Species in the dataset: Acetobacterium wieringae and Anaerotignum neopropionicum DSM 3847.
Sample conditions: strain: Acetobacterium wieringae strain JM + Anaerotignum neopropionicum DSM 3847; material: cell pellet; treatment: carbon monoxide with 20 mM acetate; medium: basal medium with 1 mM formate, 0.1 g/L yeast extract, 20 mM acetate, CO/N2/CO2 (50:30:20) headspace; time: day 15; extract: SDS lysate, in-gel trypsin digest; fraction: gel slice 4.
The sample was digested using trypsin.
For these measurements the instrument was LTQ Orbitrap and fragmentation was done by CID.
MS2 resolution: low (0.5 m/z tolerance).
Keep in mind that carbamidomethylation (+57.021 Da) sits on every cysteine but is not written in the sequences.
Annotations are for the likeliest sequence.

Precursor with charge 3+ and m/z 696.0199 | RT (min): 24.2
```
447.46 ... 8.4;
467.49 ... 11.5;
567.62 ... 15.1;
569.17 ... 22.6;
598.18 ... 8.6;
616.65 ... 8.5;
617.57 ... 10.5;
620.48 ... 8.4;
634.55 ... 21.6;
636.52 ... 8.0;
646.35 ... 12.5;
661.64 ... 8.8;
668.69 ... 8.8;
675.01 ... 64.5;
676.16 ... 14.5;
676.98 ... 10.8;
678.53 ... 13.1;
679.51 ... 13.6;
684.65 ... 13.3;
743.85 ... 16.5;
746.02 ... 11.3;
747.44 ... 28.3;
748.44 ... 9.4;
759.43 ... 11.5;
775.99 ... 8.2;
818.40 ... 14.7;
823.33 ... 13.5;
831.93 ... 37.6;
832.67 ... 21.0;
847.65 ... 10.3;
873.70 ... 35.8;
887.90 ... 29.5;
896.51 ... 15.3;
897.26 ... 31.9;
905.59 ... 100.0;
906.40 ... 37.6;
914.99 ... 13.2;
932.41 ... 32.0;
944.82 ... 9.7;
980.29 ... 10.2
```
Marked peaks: 905.59: y16++, 831.93: y15++, 932.41: y8, 747.44: y6, 818.40: y7, 746.02: y13++, 748.44: y6 M+1
Peptide matches:
  YIM(+15.99)TADKDSLNALEETKK, 0.90
Modifications: oxidation on M3; Elemental formula: C89H148N22O33S; Calculated mass: 2085.0300 Da; Mass error: +3.8 ppm; Backbone bonds with an ion: 6 of 17; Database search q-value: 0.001; Measured neutral mass: 2085.038 Da; Order taken from the database: Y1-I2, T4-A5, D6-L10, L13-K18